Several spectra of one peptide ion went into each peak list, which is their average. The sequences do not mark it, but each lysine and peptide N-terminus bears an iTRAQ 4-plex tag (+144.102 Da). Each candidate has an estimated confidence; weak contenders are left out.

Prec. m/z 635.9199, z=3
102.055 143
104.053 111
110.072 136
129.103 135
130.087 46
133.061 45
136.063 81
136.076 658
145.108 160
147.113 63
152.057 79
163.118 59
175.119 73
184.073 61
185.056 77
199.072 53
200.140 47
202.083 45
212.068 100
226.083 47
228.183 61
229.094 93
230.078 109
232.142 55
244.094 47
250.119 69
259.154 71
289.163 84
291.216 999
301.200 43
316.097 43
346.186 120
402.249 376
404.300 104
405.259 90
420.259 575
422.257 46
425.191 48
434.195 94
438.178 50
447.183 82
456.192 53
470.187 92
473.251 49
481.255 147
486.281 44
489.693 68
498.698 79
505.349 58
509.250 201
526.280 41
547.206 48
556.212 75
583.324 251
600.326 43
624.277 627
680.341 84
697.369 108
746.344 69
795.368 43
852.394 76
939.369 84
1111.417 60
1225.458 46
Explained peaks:
- 291.216: y1
- 136.076: immonium Y
- 624.277: b4
- 420.259: y2
- 402.249: y2-H2O
- 583.324: y3
- 509.250: b3
- 145.108: intact tag
- 481.255: a3
- 102.055: immonium E
- 346.186: b2
- 104.053: immonium M
- 230.078: DN internal
- 697.369: y4
- 939.369: b7-H3PO4
- 680.341: y4-NH3
- 852.394: y6-NH3
- 1111.417: b9-H3PO4
- 232.142: b1
- 1225.458: b10-H3PO4
- 202.083: DN-CO internal
- 795.368: y5-NH3
Best match: SNYDMS[Phospho]DGDNYEK - confident, 99%
Matched intensity: 64%; Backbone bonds with an ion: 8 of 12; Order not fixed by the main ion series: M5-D9

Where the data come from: Sample source (organism): Plasmodium falciparum. Fragmentation method: HCD.